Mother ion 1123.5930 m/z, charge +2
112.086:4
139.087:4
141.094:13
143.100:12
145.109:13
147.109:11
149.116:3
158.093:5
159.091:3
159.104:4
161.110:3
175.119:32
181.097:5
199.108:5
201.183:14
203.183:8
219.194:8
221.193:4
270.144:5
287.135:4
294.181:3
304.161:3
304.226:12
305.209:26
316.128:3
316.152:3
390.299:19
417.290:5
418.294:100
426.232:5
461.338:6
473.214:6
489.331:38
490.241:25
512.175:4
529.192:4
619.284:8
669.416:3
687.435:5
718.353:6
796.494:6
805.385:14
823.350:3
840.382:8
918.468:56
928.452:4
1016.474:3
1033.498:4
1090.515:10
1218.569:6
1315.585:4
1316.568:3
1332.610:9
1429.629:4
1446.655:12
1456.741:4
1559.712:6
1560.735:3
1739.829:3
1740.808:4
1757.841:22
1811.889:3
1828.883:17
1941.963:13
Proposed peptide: (itraq8)-IAPTINNQGDISVEWER 99%
Mods: an iTRAQ 8-plex tag on the N-terminus
Molecular formula: C91[13C]7H156N27[15N]O32
Calculated monoisotopic mass: 2245.1646 Da
Intensity explained: 69%
Bond coverage: 15 of 16
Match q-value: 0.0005
Protein's organism: Phaeodactylum tricornutum
What each peak is:
- 175.119: y1
- 304.161: y2
- 490.241: y3
- 619.284: y4
- 718.353: y5
- 805.385: y6
- 918.468: y7
- 1033.498: y8
- 1090.515: y9
- 1218.569: y10
- 1332.610: y11
- 1446.655: y12
- 1757.841: y15
- 1828.883: y16
- 418.294: b1
- 489.331: b2
- 687.435: b4
- 158.093: y1-NH3
- 287.135: y2-NH3
- 473.214: y3-NH3
- 1016.474: y8-NH3
- 1315.585: y11-NH3
- 1429.629: y12-NH3
- 1739.829: y15-H2O
- 1740.808: y15-NH3
- 669.416: b4-H2O
- 390.299: a1
- 461.338: a2
- 181.097: PT-H2O internal
- 199.108: PT internal
- 270.144: APT internal
- 316.128: EW internal
- 316.152: DIS internal
- 426.232: PTIN internal
- 112.086: Imm-R-NH3
- 159.091: Imm-W

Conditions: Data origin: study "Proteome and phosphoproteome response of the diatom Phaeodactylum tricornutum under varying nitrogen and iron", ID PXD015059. The analysed material came from Phaeodactylum tricornutum. Sample conditions: material: cells. Proteins were cut into peptides with trypsin. Note that the instrument was LTQ Orbitrap Velos.